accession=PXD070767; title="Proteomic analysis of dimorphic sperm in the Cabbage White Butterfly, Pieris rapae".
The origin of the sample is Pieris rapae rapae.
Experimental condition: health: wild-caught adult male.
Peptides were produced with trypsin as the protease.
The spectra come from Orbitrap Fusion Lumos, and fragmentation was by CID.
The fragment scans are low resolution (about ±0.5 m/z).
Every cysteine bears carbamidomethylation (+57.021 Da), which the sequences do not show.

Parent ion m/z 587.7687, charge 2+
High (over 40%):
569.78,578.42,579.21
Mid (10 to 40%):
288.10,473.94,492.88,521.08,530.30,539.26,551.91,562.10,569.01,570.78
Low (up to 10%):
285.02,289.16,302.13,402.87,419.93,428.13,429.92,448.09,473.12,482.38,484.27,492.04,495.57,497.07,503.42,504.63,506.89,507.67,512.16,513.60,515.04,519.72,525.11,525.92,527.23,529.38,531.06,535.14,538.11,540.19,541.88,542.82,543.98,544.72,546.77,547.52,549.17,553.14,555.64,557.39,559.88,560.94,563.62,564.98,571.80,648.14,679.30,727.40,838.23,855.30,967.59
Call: QRLEAEQEGD
Probability correct: 0.99
Molecular formula: C46H75N15O21; Monoisotopic mass: 1173.5262 Da; Error: -2.8 ppm; Share of listed intensity explained: 18%; Cleavages seen: 5 of 9; Precursor neutral mass: 1173.523 Da
Assignments: 285.02 = b2 | 302.13 = y3-18 | 448.09 = y4 | 492.88 = b8(2+) | 527.23 = b4 | 578.42 = prec-18(2+) | 648.14 = y6 | 727.40 = b6 | 855.30 = b7